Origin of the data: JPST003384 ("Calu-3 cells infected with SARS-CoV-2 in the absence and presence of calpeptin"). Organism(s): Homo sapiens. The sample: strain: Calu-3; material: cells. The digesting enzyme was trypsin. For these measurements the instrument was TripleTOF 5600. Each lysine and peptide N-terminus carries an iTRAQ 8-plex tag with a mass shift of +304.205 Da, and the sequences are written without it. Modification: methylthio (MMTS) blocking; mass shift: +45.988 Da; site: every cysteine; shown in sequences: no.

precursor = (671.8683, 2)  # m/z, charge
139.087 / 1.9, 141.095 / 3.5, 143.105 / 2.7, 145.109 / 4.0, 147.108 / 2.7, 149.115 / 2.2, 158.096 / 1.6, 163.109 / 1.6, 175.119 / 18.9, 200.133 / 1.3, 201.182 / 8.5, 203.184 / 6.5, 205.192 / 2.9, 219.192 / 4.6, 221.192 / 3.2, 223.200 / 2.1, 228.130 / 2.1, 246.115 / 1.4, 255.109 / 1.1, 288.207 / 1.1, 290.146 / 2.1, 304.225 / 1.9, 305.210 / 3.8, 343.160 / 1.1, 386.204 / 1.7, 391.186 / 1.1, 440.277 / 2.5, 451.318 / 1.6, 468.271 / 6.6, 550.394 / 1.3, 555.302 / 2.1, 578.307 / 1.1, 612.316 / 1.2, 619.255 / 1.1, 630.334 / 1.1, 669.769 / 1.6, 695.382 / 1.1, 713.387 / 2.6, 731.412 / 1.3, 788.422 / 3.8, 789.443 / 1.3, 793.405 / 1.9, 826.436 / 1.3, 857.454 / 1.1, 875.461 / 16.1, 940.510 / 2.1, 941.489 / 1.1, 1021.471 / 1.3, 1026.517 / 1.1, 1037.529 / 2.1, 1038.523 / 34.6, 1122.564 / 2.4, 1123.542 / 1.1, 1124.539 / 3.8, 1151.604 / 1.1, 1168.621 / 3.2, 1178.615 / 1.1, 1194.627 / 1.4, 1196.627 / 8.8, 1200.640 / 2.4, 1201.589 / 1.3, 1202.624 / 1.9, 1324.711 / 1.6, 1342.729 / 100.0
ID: YSGTLNLDR (0.99)
PTMs: only the fixed ones | Formula: C51[13C]7H95N16[15N]O19 | Calculated monoisotopic mass: 1341.7195 Da | Precursor mass error: +1.9 ppm | Explained intensity: 54% | Bond coverage: 7 of 8 | Protein match: Fatty acid synthase (FASN, P49327) | Position in protein: 1996-2004 | Species: Homo sapiens
Labelled peaks:
* 175.119 = y1
* 290.146 = y2
* 731.412 = y6
* 788.422 = y7
* 875.461 = y8
* 468.271 = b1
* 555.302 = b2
* 713.387 = b4
* 940.510 = b6
* 1168.621 = b8
* 386.204 = y3-NH3
* 857.454 = y8-H2O
* 1151.604 = b8-NH3
* 440.277 = a1
* 1342.729 = precursor
* 343.160 = int NLD